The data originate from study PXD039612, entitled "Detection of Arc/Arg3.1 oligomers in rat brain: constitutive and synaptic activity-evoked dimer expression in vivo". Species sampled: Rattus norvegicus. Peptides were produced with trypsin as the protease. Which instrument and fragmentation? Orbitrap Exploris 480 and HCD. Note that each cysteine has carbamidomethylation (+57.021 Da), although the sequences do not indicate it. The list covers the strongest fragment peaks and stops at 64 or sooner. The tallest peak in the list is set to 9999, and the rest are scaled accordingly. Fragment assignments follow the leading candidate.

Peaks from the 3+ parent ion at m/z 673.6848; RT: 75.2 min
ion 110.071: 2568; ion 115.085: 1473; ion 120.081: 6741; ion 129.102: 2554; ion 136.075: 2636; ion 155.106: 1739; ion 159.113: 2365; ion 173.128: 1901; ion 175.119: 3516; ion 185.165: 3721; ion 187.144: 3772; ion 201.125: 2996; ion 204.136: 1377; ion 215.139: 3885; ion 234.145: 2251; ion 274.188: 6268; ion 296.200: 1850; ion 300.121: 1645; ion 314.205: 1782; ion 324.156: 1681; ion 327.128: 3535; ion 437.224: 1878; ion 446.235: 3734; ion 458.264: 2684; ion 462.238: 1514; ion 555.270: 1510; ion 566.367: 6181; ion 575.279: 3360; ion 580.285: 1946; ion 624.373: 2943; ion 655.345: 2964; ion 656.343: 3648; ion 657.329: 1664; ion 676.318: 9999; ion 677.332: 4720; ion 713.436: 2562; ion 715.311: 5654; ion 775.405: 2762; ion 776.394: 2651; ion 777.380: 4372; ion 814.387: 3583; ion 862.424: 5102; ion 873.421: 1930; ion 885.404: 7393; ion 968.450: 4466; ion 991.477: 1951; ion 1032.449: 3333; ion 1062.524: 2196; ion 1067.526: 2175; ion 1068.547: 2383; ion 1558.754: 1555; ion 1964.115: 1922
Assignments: 175.119: y1 | 274.188: y2 | 446.235: y4 | 575.279: y5 | 676.318: y6 | 775.405: y7 | 862.424: y8 | 991.477: y9 | 1062.524: y10 | 314.205: b3 | 296.200: b3-H2O | 624.373: b6-H2O | 185.165: a2 | 120.081: F immonium
Peptide call: VITVQTPAFAESVTEGDVR
Match probability: 99%
PTMs: none
Theoretical neutral mass: 2018.0320 Da
Share of listed intensity explained: 34%
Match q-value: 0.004
Protein match: Dihydrolipoyllysine-residue succinyltransferase component of 2-oxoglutarate dehydrogenase complex, mitochondrial (Dlst, Q01205)
Measured neutral mass: 2018.033 Da
Specificity: one end was not made by the enzyme